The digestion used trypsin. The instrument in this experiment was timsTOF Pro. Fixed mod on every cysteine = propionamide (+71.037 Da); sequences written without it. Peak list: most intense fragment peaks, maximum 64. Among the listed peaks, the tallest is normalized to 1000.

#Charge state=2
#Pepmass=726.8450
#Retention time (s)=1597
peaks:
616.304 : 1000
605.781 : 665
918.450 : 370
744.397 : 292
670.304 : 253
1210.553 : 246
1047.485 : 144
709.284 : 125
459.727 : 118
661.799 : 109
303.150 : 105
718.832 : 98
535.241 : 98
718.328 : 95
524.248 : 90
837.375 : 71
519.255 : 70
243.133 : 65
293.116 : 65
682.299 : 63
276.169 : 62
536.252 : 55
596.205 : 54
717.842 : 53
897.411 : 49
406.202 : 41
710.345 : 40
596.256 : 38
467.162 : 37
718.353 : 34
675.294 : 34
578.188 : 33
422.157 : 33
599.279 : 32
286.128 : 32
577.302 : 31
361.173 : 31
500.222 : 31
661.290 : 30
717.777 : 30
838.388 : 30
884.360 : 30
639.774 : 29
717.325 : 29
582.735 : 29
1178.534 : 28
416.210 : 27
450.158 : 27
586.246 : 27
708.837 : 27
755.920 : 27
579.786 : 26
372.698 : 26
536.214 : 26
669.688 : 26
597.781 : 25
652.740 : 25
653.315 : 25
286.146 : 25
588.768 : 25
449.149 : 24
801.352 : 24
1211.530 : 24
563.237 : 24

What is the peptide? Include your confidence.
IEYECKPNETR, very high

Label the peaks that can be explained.
276.169 -> y2 | 519.255 -> y4 | 616.304 -> y5 | 744.397 -> y6 | 372.698 -> y6²⁺ | 918.450 -> y7 | 459.727 -> y7²⁺ | 1047.485 -> y8 | 524.248 -> y8²⁺ | 1210.553 -> y9 | 605.781 -> y9²⁺ | 670.304 -> y10²⁺ | 243.133 -> b2 | 406.202 -> b3 | 535.241 -> b4 | 709.284 -> b5 | 837.375 -> b6 | 599.279 -> y5-NH3 | 661.290 -> y10-H2O²⁺ | 661.799 -> y10-NH3²⁺ | 717.842 -> precursor-H2O²⁺ | 718.328 -> precursor-NH3²⁺ | 303.150 -> int CK | 422.157 -> int EYE | 449.149 -> int YEC-H2O | 467.162 -> int YEC | 596.205 -> int EYEC | 718.832 -> precursor-NH3²⁺ M+1